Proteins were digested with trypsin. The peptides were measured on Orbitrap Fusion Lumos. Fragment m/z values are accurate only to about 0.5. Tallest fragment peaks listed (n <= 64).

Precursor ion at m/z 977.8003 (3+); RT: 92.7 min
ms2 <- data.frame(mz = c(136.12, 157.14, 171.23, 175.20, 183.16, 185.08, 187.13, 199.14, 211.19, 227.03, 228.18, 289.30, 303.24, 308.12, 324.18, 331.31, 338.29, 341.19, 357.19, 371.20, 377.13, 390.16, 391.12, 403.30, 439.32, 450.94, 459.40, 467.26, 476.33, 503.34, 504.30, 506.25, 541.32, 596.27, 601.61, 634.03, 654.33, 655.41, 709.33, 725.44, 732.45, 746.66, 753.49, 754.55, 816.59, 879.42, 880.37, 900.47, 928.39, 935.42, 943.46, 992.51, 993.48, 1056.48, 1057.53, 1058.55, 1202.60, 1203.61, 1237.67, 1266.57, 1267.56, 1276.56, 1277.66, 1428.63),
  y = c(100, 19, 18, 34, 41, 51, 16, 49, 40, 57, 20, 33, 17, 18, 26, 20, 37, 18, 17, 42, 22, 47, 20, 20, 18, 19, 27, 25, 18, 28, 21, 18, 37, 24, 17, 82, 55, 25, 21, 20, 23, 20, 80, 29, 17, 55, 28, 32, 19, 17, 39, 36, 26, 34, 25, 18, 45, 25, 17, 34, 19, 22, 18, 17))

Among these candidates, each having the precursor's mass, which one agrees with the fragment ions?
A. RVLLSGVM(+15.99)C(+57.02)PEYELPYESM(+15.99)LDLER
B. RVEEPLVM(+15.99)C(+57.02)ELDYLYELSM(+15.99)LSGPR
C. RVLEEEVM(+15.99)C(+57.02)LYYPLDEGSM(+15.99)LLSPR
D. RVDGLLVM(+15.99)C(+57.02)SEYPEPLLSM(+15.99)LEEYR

Answer: D
Matched b and y ions stand at 5 for A, 4 for B, 5 for C and 18 for D.

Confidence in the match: 0.99
Ion assignments:
imm. Y 136.12
y10++ 634.03
b7+ 753.49
b6+ 654.33
b3+ 371.20
y7+ 943.46
b5+ 541.32
y2+ 338.29
y8+ 1056.48
y10+ 1266.57
y1+ 175.20
b8+ 900.47
b7+ iso1 754.55
y3+ 467.26
y8+ iso1 1057.53
b6+ iso1 655.41
y4+ 596.27
b11+ 1276.56
y5+ 709.33
a7+ 725.44
y1-H2O+ 157.14
y10+ iso1 1267.56
b8++ 450.94
b11+ iso1 1277.66